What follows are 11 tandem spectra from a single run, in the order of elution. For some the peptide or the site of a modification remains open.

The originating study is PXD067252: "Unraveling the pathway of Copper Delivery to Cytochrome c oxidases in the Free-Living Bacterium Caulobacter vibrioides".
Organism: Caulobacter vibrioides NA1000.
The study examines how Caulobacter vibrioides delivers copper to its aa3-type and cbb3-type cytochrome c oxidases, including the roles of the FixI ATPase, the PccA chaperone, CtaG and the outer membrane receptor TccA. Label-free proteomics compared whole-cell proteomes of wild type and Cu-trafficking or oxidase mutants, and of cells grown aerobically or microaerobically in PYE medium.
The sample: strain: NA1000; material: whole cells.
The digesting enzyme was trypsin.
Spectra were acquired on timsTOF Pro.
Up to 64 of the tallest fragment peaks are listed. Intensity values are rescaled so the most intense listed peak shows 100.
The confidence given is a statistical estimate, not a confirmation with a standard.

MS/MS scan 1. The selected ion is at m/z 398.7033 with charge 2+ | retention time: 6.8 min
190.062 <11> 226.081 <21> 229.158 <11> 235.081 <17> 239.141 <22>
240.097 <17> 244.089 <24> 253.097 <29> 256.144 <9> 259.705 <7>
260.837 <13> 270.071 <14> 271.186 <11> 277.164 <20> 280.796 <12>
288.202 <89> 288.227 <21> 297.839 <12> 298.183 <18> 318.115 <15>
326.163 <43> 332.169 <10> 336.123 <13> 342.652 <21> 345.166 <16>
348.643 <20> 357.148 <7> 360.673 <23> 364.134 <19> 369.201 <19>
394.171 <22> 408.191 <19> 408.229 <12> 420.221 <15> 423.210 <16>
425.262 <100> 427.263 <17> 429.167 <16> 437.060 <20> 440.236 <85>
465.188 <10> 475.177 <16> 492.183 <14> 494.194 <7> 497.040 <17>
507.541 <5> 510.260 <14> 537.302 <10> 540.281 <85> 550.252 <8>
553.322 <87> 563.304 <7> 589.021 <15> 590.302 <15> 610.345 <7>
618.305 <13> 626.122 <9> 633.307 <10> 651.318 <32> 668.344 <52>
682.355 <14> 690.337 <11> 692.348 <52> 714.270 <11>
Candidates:
1. NELAHGR - 0.90
Annotation:
190.062 <11>(?) 226.081 <21>(b2-H2O) 229.158 <11>(?) 235.081 <17>(?) 239.141 <22>(?)
240.097 <17>(?) 244.089 <24>(b2) 253.097 <29>(?) 256.144 <9>(?) 259.705 <7>(?)
260.837 <13>(?) 270.071 <14>(?) 271.186 <11>(?) 277.164 <20>(y5++) 280.796 <12>(?)
288.202 <89>(?) 288.227 <21>(?) 297.839 <12>(?) 298.183 <18>(?) 318.115 <15>(?)
326.163 <43>(?) 332.169 <10>(?) 336.123 <13>(?) 342.652 <21>(?) 345.166 <16>(?)
348.643 <20>(?) 357.148 <7>(?) 360.673 <23>(?) 364.134 <19>(?) 369.201 <19>(y3)
394.171 <22>(?) 408.191 <19>(?) 408.229 <12>(?) 420.221 <15>(?) 423.210 <16>(y4-NH3)
425.262 <100>(?) 427.263 <17>(?) 429.167 <16>(?) 437.060 <20>(?) 440.236 <85>(y4)
465.188 <10>(?) 475.177 <16>(?) 492.183 <14>(?) 494.194 <7>(?) 497.040 <17>(?)
507.541 <5>(?) 510.260 <14>(?) 537.302 <10>(?) 540.281 <85>(?) 550.252 <8>(?)
553.322 <87>(y5) 563.304 <7>(?) 589.021 <15>(?) 590.302 <15>(?) 610.345 <7>(?)
618.305 <13>(?) 626.122 <9>(?) 633.307 <10>(?) 651.318 <32>(?) 668.344 <52>(?)
682.355 <14>(y6) 690.337 <11>(?) 692.348 <52>(?) 714.270 <11>(?)

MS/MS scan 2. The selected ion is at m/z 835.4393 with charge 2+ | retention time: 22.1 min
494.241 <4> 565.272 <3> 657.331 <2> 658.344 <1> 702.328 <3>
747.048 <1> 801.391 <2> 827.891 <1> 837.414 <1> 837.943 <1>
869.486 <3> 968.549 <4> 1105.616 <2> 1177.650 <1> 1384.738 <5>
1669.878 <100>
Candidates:
1. VGEHAAHVVLGPEAQR - 0.90
Annotation:
494.241 <4>(b5) 565.272 <3>(b6) 657.331 <2>(y6) 658.344 <1>(?) 702.328 <3>(b7)
747.048 <1>(?) 801.391 <2>(b8) 827.891 <1>(?) 837.414 <1>(?) 837.943 <1>(?)
869.486 <3>(y8) 968.549 <4>(y9) 1105.616 <2>(y10) 1177.650 <1>(?) 1384.738 <5>(y13)
1669.878 <100>(parent)

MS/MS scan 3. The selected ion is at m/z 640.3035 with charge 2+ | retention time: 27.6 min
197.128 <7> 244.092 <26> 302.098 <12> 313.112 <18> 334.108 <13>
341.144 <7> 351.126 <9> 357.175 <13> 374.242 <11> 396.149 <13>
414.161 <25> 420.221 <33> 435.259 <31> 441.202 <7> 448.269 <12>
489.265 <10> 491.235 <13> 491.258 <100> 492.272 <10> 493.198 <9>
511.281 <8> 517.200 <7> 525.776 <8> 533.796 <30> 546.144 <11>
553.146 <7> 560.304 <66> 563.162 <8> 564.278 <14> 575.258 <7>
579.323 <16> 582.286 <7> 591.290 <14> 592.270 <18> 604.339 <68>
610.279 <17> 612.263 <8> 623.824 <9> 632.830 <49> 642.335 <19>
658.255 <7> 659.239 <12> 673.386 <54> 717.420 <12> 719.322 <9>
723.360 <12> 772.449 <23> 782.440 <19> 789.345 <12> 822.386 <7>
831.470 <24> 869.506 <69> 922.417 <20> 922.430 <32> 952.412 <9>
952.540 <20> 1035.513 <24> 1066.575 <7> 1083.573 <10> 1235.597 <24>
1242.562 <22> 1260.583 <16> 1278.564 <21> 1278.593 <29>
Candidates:
1. DDAM(+15.99)NLIASSAR - 0.99
Annotation:
197.128 <7>(?) 244.092 <26>(?) 302.098 <12>(b3) 313.112 <18>(?) 334.108 <13>(int. DAM(+15.99))
341.144 <7>(?) 351.126 <9>(?) 357.175 <13>(?) 374.242 <11>(?) 396.149 <13>(?)
414.161 <25>(?) 420.221 <33>(y4) 435.259 <31>(?) 441.202 <7>(?) 448.269 <12>(?)
489.265 <10>(?) 491.235 <13>(?) 491.258 <100>(y5) 492.272 <10>(?) 493.198 <9>(?)
511.281 <8>(?) 517.200 <7>(?) 525.776 <8>(?) 533.796 <30>(?) 546.144 <11>(b5-NH3)
553.146 <7>(?) 560.304 <66>(?) 563.162 <8>(?) 564.278 <14>(?) 575.258 <7>(?)
579.323 <16>(?) 582.286 <7>(?) 591.290 <14>(?) 592.270 <18>(?) 604.339 <68>(y6)
610.279 <17>(?) 612.263 <8>(b6-CH4SO) 623.824 <9>(?) 632.830 <49>(?) 642.335 <19>(?)
658.255 <7>(b6-H2O) 659.239 <12>(b6-NH3) 673.386 <54>(?) 717.420 <12>(y7) 719.322 <9>(?)
723.360 <12>(?) 772.449 <23>(?) 782.440 <19>(?) 789.345 <12>(b7) 822.386 <7>(?)
831.470 <24>(y8) 869.506 <69>(?) 922.417 <20>(?) 922.430 <32>(?) 952.412 <9>(?)
952.540 <20>(?) 1035.513 <24>(?) 1066.575 <7>(?) 1083.573 <10>(?) 1235.597 <24>(?)
1242.562 <22>(?) 1260.583 <16>(?) 1278.564 <21>(?) 1278.593 <29>(?)
Probable second peptide in the scan: DQITTETWER (2+), giving 244.09 is b2 | 357.18 is b3 | 591.29 is y4 | 922.43 is y7 | 1035.51 is y8

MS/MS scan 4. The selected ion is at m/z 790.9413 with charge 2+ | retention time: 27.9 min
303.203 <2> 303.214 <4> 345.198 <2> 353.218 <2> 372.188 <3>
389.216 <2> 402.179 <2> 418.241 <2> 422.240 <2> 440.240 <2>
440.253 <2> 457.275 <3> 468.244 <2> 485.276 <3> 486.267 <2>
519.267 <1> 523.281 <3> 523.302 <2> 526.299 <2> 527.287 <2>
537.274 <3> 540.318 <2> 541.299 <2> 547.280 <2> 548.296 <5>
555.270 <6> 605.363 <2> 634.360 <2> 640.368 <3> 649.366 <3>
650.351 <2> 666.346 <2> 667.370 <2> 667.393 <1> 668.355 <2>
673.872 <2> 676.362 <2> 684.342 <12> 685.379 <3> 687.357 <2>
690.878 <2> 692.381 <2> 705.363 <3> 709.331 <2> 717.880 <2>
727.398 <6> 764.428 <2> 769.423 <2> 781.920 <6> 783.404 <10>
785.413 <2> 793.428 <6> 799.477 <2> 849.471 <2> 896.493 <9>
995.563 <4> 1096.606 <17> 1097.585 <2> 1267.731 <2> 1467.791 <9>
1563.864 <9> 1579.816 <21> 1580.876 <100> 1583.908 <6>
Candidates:
1. LSNGLTVIVHEDRK - 0.99
Annotation:
303.203 <2>(?) 303.214 <4>(y2) 345.198 <2>(?) 353.218 <2>(?) 372.188 <3>(b4)
389.216 <2>(?) 402.179 <2>(?) 418.241 <2>(y3) 422.240 <2>(?) 440.240 <2>(y7-NH3++)
440.253 <2>(?) 457.275 <3>(a5) 468.244 <2>(b5-NH3) 485.276 <3>(b5) 486.267 <2>(?)
519.267 <1>(?) 523.281 <3>(?) 523.302 <2>(?) 526.299 <2>(?) 527.287 <2>(?)
537.274 <3>(?) 540.318 <2>(?) 541.299 <2>(?) 547.280 <2>(y4) 548.296 <5>(?)
555.270 <6>(?) 605.363 <2>(y10++) 634.360 <2>(?) 640.368 <3>(?) 649.366 <3>(?)
650.351 <2>(?) 666.346 <2>(?) 667.370 <2>(b7-H2O) 667.393 <1>(?) 668.355 <2>(b7-NH3)
673.872 <2>(?) 676.362 <2>(?) 684.342 <12>(y5) 685.379 <3>(b7) 687.357 <2>(?)
690.878 <2>(y12++) 692.381 <2>(?) 705.363 <3>(?) 709.331 <2>(?) 717.880 <2>(b13++)
727.398 <6>(?) 764.428 <2>(?) 769.423 <2>(?) 781.920 <6>(?) 783.404 <10>(y6)
785.413 <2>(?) 793.428 <6>(?) 799.477 <2>(?) 849.471 <2>(?) 896.493 <9>(y7)
995.563 <4>(y8) 1096.606 <17>(y9) 1097.585 <2>(?) 1267.731 <2>(?) 1467.791 <9>(y13)
1563.864 <9>(?) 1579.816 <21>(?) 1580.876 <100>(parent) 1583.908 <6>(?)

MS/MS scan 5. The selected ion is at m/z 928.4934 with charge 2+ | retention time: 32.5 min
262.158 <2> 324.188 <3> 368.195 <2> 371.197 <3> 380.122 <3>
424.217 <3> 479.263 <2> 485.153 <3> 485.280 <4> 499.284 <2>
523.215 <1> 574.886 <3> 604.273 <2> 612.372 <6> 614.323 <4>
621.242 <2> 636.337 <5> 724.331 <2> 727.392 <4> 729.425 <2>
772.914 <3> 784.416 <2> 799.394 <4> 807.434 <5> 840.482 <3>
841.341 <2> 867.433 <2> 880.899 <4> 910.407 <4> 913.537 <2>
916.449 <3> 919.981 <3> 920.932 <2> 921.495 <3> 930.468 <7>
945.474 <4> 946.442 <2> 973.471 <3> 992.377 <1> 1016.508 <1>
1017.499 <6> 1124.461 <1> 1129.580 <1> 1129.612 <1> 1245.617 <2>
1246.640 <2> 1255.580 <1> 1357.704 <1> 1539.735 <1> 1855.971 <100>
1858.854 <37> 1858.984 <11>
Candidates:
1. IEAGKLDIAPTQEDLSR - 0.90
Annotation:
262.158 <2>(?) 324.188 <3>(?) 368.195 <2>(?) 371.197 <3>(b4) 380.122 <3>(?)
424.217 <3>(?) 479.263 <2>(?) 485.153 <3>(?) 485.280 <4>(?) 499.284 <2>(b5)
523.215 <1>(?) 574.886 <3>(?) 604.273 <2>(?) 612.372 <6>(b6) 614.323 <4>(?)
621.242 <2>(?) 636.337 <5>(?) 724.331 <2>(?) 727.392 <4>(b7) 729.425 <2>(?)
772.914 <3>(?) 784.416 <2>(?) 799.394 <4>(?) 807.434 <5>(y15++) 840.482 <3>(b8)
841.341 <2>(?) 867.433 <2>(?) 880.899 <4>(?) 910.407 <4>(?) 913.537 <2>(?)
916.449 <3>(?) 919.981 <3>(parent-NH3++) 920.932 <2>(?) 921.495 <3>(?) 930.468 <7>(?)
945.474 <4>(y8) 946.442 <2>(?) 973.471 <3>(?) 992.377 <1>(?) 1016.508 <1>(y9)
1017.499 <6>(?) 1124.461 <1>(?) 1129.580 <1>(y10) 1129.612 <1>(?) 1245.617 <2>(?)
1246.640 <2>(?) 1255.580 <1>(?) 1357.704 <1>(y12) 1539.735 <1>(?) 1855.971 <100>(?)
1858.854 <37>(?) 1858.984 <11>(?)

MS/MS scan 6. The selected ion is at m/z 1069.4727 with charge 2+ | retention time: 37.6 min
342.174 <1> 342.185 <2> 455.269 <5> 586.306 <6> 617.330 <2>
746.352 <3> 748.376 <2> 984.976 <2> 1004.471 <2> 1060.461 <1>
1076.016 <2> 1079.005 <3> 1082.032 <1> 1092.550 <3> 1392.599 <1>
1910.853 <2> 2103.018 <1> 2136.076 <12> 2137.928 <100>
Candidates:
1. MPLLMC(+57.02)PNC(+57.02)DASMQSVQR - 0.90
Annotation:
342.174 <1>(?) 342.185 <2>(b3) 455.269 <5>(b4) 586.306 <6>(b5) 617.330 <2>(y5)
746.352 <3>(?) 748.376 <2>(y6) 984.976 <2>(?) 1004.471 <2>(?) 1060.461 <1>(parent-H2O++)
1076.016 <2>(?) 1079.005 <3>(?) 1082.032 <1>(?) 1092.550 <3>(?) 1392.599 <1>(y12)
1910.853 <2>(?) 2103.018 <1>(?) 2136.076 <12>(?) 2137.928 <100>(parent)

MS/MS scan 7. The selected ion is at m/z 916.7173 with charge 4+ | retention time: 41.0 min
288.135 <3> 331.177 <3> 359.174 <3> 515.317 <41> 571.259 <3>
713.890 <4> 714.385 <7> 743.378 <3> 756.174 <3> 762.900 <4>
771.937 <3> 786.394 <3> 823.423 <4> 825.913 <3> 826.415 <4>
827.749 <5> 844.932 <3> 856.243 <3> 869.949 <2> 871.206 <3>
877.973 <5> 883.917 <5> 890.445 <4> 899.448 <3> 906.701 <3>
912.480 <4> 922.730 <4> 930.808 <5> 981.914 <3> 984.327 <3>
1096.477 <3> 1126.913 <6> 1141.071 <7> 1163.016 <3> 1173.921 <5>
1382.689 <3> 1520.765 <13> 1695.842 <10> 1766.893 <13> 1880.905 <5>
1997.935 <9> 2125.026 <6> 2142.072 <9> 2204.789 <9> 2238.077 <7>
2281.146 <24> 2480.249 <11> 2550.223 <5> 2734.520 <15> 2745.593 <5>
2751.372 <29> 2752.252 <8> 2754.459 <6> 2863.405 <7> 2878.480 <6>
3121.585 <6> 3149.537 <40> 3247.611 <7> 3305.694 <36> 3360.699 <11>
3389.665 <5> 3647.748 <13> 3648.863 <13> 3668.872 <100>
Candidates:
1. MGVAPSDKLVADTVHEQMSQLPPTTRPFDPITGK - 0.90
Annotation:
288.135 <3>(b3) 331.177 <3>(a4) 359.174 <3>(b4) 515.317 <41>(y5) 571.259 <3>(?)
713.890 <4>(y13++) 714.385 <7>(?) 743.378 <3>(?) 756.174 <3>(?) 762.900 <4>(?)
771.937 <3>(?) 786.394 <3>(b8) 823.423 <4>(?) 825.913 <3>(b16++) 826.415 <4>(b16++ iso1)
827.749 <5>(?) 844.932 <3>(y31++++) 856.243 <3>(?) 869.949 <2>(?) 871.206 <3>(?)
877.973 <5>(y16++) 883.917 <5>(?) 890.445 <4>(?) 899.448 <3>(b9) 906.701 <3>(?)
912.480 <4>(?) 922.730 <4>(?) 930.808 <5>(b26+++) 981.914 <3>(?) 984.327 <3>(?)
1096.477 <3>(?) 1126.913 <6>(?) 1141.071 <7>(?) 1163.016 <3>(?) 1173.921 <5>(?)
1382.689 <3>(?) 1520.765 <13>(?) 1695.842 <10>(?) 1766.893 <13>(y33++) 1880.905 <5>(?)
1997.935 <9>(?) 2125.026 <6>(b20) 2142.072 <9>(?) 2204.789 <9>(?) 2238.077 <7>(b21)
2281.146 <24>(?) 2480.249 <11>(y22) 2550.223 <5>(?) 2734.520 <15>(?) 2745.593 <5>(?)
2751.372 <29>(?) 2752.252 <8>(?) 2754.459 <6>(?) 2863.405 <7>(?) 2878.480 <6>(y26)
3121.585 <6>(y28) 3149.537 <40>(b29) 3247.611 <7>(?) 3305.694 <36>(y30) 3360.699 <11>(?)
3389.665 <5>(?) 3647.748 <13>(?) 3648.863 <13>(?) 3668.872 <100>(?)

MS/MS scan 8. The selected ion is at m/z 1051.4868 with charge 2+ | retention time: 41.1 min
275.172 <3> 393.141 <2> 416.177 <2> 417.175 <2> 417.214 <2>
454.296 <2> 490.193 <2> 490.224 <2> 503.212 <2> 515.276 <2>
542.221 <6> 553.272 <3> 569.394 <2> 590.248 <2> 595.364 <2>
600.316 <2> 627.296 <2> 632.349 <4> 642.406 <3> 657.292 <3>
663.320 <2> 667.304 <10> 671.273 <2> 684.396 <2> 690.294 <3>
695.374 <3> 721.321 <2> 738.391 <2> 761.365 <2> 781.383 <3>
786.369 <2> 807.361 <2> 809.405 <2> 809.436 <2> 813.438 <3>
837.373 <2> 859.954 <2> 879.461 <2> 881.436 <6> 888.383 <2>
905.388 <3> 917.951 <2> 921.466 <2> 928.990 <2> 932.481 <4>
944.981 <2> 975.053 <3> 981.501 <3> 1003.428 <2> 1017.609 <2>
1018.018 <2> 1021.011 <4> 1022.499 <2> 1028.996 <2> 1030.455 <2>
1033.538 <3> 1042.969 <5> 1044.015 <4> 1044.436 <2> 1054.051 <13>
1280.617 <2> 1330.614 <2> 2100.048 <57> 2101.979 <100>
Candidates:
1. EPEFGFGASAEVTLGNYDAK - 0.60
2. other - 0.40
Annotation:
275.172 <3>(?) 393.141 <2>(?) 416.177 <2>(?) 417.175 <2>(?) 417.214 <2>(?)
454.296 <2>(?) 490.193 <2>(?) 490.224 <2>(?) 503.212 <2>(b4) 515.276 <2>(?)
542.221 <6>(b5-H2O) 553.272 <3>(?) 569.394 <2>(?) 590.248 <2>(?) 595.364 <2>(?)
600.316 <2>(?) 627.296 <2>(?) 632.349 <4>(?) 642.406 <3>(?) 657.292 <3>(?)
663.320 <2>(?) 667.304 <10>(y6) 671.273 <2>(?) 684.396 <2>(?) 690.294 <3>(?)
695.374 <3>(?) 721.321 <2>(?) 738.391 <2>(?) 761.365 <2>(?) 781.383 <3>(?)
786.369 <2>(?) 807.361 <2>(?) 809.405 <2>(?) 809.436 <2>(?) 813.438 <3>(?)
837.373 <2>(?) 859.954 <2>(?) 879.461 <2>(?) 881.436 <6>(y8) 888.383 <2>(?)
905.388 <3>(?) 917.951 <2>(?) 921.466 <2>(?) 928.990 <2>(?) 932.481 <4>(?)
944.981 <2>(?) 975.053 <3>(?) 981.501 <3>(?) 1003.428 <2>(?) 1017.609 <2>(?)
1018.018 <2>(?) 1021.011 <4>(?) 1022.499 <2>(?) 1028.996 <2>(?) 1030.455 <2>(?)
1033.538 <3>(?) 1042.969 <5>(parent-NH3++) 1044.015 <4>(?) 1044.436 <2>(?) 1054.051 <13>(?)
1280.617 <2>(?) 1330.614 <2>(?) 2100.048 <57>(?) 2101.979 <100>(parent)

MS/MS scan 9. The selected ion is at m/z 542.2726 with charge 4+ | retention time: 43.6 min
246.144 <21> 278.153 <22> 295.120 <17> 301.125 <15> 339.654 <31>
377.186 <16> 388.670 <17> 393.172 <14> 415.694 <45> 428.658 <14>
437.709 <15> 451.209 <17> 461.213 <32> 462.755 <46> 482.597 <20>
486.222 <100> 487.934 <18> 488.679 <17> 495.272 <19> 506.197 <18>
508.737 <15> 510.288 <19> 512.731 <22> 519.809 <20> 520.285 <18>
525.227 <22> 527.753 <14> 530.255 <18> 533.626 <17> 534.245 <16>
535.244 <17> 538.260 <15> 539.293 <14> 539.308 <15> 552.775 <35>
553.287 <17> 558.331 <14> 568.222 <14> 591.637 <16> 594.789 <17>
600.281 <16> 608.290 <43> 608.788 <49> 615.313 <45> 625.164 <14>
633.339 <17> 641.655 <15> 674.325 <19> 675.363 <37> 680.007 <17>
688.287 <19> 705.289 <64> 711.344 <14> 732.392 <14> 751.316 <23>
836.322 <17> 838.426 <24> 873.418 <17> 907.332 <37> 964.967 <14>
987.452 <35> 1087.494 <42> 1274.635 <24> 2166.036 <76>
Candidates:
1. AGGHMNHPVSVQLYHLFMK - 0.99
Annotation:
246.144 <21>(?) 278.153 <22>(y2) 295.120 <17>(?) 301.125 <15>(?) 339.654 <31>(?)
377.186 <16>(?) 388.670 <17>(?) 393.172 <14>(?) 415.694 <45>(?) 428.658 <14>(?)
437.709 <15>(?) 451.209 <17>(b9++) 461.213 <32>(?) 462.755 <46>(?) 482.597 <20>(?)
486.222 <100>(?) 487.934 <18>(y12+++) 488.679 <17>(?) 495.272 <19>(?) 506.197 <18>(?)
508.737 <15>(?) 510.288 <19>(?) 512.731 <22>(?) 519.809 <20>(?) 520.285 <18>(?)
525.227 <22>(?) 527.753 <14>(?) 530.255 <18>(?) 533.626 <17>(y13+++) 534.245 <16>(?)
535.244 <17>(b11-H2O++) 538.260 <15>(?) 539.293 <14>(?) 539.308 <15>(?) 552.775 <35>(?)
553.287 <17>(?) 558.331 <14>(?) 568.222 <14>(b6) 591.637 <16>(?) 594.789 <17>(?)
600.281 <16>(?) 608.290 <43>(b12++) 608.788 <49>(b12++ iso1) 615.313 <45>(y15+++) 625.164 <14>(?)
633.339 <17>(y10++) 641.655 <15>(?) 674.325 <19>(?) 675.363 <37>(y5) 680.007 <17>(y17+++)
688.287 <19>(?) 705.289 <64>(b7) 711.344 <14>(?) 732.392 <14>(?) 751.316 <23>(?)
836.322 <17>(?) 838.426 <24>(y6) 873.418 <17>(?) 907.332 <37>(?) 964.967 <14>(?)
987.452 <35>(?) 1087.494 <42>(b11) 1274.635 <24>(?) 2166.036 <76>(?)

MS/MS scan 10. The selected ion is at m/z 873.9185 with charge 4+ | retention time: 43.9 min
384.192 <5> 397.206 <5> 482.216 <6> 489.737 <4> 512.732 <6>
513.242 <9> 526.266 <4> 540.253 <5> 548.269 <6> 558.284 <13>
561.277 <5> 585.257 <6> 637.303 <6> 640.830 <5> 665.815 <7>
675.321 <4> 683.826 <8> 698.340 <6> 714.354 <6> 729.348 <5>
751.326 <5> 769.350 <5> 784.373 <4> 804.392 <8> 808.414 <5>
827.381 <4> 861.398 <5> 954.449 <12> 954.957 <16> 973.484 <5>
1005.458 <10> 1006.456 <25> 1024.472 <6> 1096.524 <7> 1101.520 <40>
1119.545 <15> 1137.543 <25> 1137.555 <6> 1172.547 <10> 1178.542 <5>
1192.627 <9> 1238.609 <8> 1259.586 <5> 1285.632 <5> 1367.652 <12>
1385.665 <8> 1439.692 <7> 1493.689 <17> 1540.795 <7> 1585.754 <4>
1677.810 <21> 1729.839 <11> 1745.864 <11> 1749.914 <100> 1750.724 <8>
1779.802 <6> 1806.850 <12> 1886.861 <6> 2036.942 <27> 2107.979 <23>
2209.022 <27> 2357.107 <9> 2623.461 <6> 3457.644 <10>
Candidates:
1. QVHWSMGPTLFTAETEALYASAPAADGAGKDDGK - 0.90
Annotation:
384.192 <5>(?) 397.206 <5>(?) 482.216 <6>(?) 489.737 <4>(?) 512.732 <6>(b9++)
513.242 <9>(?) 526.266 <4>(?) 540.253 <5>(?) 548.269 <6>(?) 558.284 <13>(?)
561.277 <5>(?) 585.257 <6>(?) 637.303 <6>(?) 640.830 <5>(?) 665.815 <7>(y15++)
675.321 <4>(?) 683.826 <8>(?) 698.340 <6>(?) 714.354 <6>(?) 729.348 <5>(y8-H2O)
751.326 <5>(b6-H2O) 769.350 <5>(b6) 784.373 <4>(b14-H2O++) 804.392 <8>(?) 808.414 <5>(?)
827.381 <4>(?) 861.398 <5>(?) 954.449 <12>(y20++) 954.957 <16>(y20++ iso1) 973.484 <5>(?)
1005.458 <10>(?) 1006.456 <25>(b9-H2O) 1024.472 <6>(b9) 1096.524 <7>(y23-NH3++) 1101.520 <40>(y12)
1119.545 <15>(b10-H2O) 1137.543 <25>(?) 1137.555 <6>(b10) 1172.547 <10>(y13) 1178.542 <5>(y24++)
1192.627 <9>(?) 1238.609 <8>(?) 1259.586 <5>(y14) 1285.632 <5>(y26++) 1367.652 <12>(b12-H2O)
1385.665 <8>(b12) 1439.692 <7>(b13-NH3) 1493.689 <17>(y16) 1540.795 <7>(?) 1585.754 <4>(b14)
1677.810 <21>(y18) 1729.839 <11>(?) 1745.864 <11>(?) 1749.914 <100>(?) 1750.724 <8>(?)
1779.802 <6>(?) 1806.850 <12>(y19) 1886.861 <6>(b17) 2036.942 <27>(y21) 2107.979 <23>(y22)
2209.022 <27>(y23) 2357.107 <9>(?) 2623.461 <6>(?) 3457.644 <10>(?)

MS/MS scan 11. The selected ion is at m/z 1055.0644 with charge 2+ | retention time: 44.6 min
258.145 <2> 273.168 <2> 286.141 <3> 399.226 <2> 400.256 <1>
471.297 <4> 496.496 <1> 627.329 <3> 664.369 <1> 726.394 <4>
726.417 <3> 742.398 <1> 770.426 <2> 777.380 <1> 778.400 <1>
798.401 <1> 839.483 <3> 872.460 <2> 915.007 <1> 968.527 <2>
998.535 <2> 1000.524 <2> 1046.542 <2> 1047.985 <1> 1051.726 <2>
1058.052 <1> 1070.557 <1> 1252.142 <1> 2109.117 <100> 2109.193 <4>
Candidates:
1. DGLILDVIEAAQTPSDAKPR - 0.90
Annotation:
258.145 <2>(a3) 273.168 <2>(?) 286.141 <3>(b3) 399.226 <2>(b4) 400.256 <1>(?)
471.297 <4>(y4) 496.496 <1>(?) 627.329 <3>(b6) 664.369 <1>(?) 726.394 <4>(b7)
726.417 <3>(?) 742.398 <1>(?) 770.426 <2>(y7) 777.380 <1>(?) 778.400 <1>(?)
798.401 <1>(?) 839.483 <3>(b8) 872.460 <2>(?) 915.007 <1>(?) 968.527 <2>(b9)
998.535 <2>(?) 1000.524 <2>(?) 1046.542 <2>(parent-NH3++) 1047.985 <1>(?) 1051.726 <2>(?)
1058.052 <1>(?) 1070.557 <1>(y10) 1252.142 <1>(?) 2109.117 <100>(parent) 2109.193 <4>(?)